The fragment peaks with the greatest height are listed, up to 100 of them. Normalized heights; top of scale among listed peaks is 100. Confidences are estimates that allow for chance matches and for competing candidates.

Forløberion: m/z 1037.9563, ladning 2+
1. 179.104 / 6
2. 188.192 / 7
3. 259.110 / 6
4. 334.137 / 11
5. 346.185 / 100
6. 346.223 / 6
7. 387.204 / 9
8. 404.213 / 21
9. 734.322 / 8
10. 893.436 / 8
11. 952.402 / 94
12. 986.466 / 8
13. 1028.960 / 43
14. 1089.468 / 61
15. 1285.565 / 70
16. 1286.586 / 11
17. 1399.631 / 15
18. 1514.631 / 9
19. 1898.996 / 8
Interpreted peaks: 346.185 y3, 734.322 y6, 952.402 y8, 1089.468 y9, 1285.565 y11, 1399.631 y12, 1514.631 y13, 334.137 b3, 986.466 b9, 259.110 b2-H2O, 1028.960 p-H2O++
Likeliest peptide: EFGVQDNPVHSMC(cam)IDGNR, 90%
Calculated monoisotopic mass: 2073.8997 Da; Matched intensity: 85%; Backbone bonds with an ion: 8 of 17; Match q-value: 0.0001; Precursor neutral mass: 2073.898 Da; Residues whose order the peaks leave open: E1-G3, V4-Q5, P8-V9, S11-M12, C13-D15, G16-R18

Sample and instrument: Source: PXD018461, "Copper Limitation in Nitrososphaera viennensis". Sample: Nitrososphaera viennensis EN76. Conditions of this sample: strain: EN76; material: cells; treatment: copper limitation (TETA chelator); time: 13 days; extract: TRIzol protein extract. The peptides result from digestion with trypsin. Instrument = Q Exactive Plus. Multiply charged fragments may be listed at their singly charged m/z, since the data were charge-deconvoluted.